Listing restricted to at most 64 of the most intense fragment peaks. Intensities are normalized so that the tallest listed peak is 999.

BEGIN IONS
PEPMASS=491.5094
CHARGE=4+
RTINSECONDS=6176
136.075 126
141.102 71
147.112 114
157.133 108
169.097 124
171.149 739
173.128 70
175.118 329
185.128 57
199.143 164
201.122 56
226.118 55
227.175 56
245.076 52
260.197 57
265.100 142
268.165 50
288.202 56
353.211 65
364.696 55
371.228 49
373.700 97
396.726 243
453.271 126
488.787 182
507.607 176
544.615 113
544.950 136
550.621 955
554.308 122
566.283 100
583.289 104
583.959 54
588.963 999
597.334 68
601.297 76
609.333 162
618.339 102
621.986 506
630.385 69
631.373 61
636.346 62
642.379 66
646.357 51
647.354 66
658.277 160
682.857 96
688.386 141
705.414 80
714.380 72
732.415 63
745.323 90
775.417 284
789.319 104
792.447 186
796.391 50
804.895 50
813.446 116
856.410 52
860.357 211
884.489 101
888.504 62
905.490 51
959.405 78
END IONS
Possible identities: {"VVDEREQMAISGGFIRR": "almost certain, 99%"}
Modifications: none; Formula: C83H139N27O26S; Calculated monoisotopic mass: 1962.0105 Da; Precursor mass error: -1.0 ppm; Intensity explained: 65%; Neutral mass: 1962.008 Da; Order taken from the database: G12-R16
Peaks accounted for: 175.118 is y1, 705.414 is y6, 353.211 is y6^2, 792.447 is y7, 396.726 is y7^2, 453.271 is y8^2, 488.787 is y9^2, 554.308 is y10^2, 618.339 is y11^2, 682.857 is y12^2, 507.607 is y13^3, 550.621 is y14^3, 588.963 is y15^3, 621.986 is y16^3, 199.143 is b2, 856.410 is b7, 688.386 is y6-NH3, 775.417 is y7-NH3, 888.504 is y8-NH3, 609.333 is y11-H2O^2, 171.149 is a2, 157.133 is int AI-CO, 173.128 is int IS-CO, 185.128 is int AI, 201.122 is int IS, 245.076 is int DE

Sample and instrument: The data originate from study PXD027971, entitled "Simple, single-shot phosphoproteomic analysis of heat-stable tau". Organisms in this study: Macaca mulatta and Rattus norvegicus. The enzyme used for digestion was trypsin. Recorded on Q Exactive.